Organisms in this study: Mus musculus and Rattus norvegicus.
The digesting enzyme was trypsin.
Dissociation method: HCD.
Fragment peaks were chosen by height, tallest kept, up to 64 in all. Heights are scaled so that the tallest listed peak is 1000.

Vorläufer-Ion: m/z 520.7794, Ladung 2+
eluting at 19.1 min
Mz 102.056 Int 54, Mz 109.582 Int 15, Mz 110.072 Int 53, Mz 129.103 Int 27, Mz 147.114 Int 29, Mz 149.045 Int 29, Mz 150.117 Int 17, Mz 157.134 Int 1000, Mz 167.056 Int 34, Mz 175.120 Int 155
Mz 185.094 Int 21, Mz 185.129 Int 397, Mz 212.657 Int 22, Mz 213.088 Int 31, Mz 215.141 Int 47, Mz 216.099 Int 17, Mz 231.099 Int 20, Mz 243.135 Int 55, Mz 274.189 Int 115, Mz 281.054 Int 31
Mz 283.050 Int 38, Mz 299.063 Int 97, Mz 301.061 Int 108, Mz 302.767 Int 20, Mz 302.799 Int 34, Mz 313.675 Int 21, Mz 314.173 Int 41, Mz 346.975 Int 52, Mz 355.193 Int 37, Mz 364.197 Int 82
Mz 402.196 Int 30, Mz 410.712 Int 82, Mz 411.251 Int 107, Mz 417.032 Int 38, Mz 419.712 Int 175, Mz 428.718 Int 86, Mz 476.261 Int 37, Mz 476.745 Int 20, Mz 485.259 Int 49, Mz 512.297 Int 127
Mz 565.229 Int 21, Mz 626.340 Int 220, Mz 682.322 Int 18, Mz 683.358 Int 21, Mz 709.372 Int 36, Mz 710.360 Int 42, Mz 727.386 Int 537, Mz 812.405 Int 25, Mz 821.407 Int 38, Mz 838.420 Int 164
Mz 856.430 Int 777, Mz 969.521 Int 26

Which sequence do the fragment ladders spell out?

The precursor sits at m/z 520.7794 with charge 2+, so the neutral mass is 1039.544 Da.

y ions in order from the C-terminus, measured from water plus a proton (19.018):
y1 175.120: +156.102 = R
y2 274.189: +99.069 = V
y3 411.251: +137.062 = H
y4 512.297: +101.046 = T
y5 626.340: +114.043 = N
y6 727.386: +101.046 = T
y7 856.430: +129.044 = E
y8 969.521: +113.091 = L/I
Spacing between the final y ion and MH+: 71.03 = A

b ions: N-terminus first, starting mass one proton (1.007):
b2 185.129: +184.122 = a gap, perhaps A + L/I
b3 314.173: +129.044 = E

ALETNTHVR is the matched peptide, and its calculated mass is 1039.541 Da. Caveat: nothing in these steps tells L from I.

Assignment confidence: 99%
Labelled peaks: 175.12 = y1; 274.19 = y2; 411.25 = y3; 512.30 = y4; 626.34 = y5; 313.68 = y5 2+; 727.39 = y6; 364.20 = y6 2+; 856.43 = y7; 428.72 = y7 2+; 969.52 = y8; 485.26 = y8 2+; 185.13 = b2; 314.17 = b3; 709.37 = y6-H2O; 710.36 = y6-NH3; 355.19 = y6-H2O 2+; 838.42 = y7-H2O; 419.71 = y7-H2O 2+; 476.26 = y8-H2O 2+; 476.75 = y8-NH3 2+; 157.13 = a2; 213.09 = ET-H2O internal; 215.14 = LE-CO internal; 216.10 = TN internal; 231.10 = ET internal; 243.14 = LE internal; 102.06 = Imm-E; 110.07 = Imm-H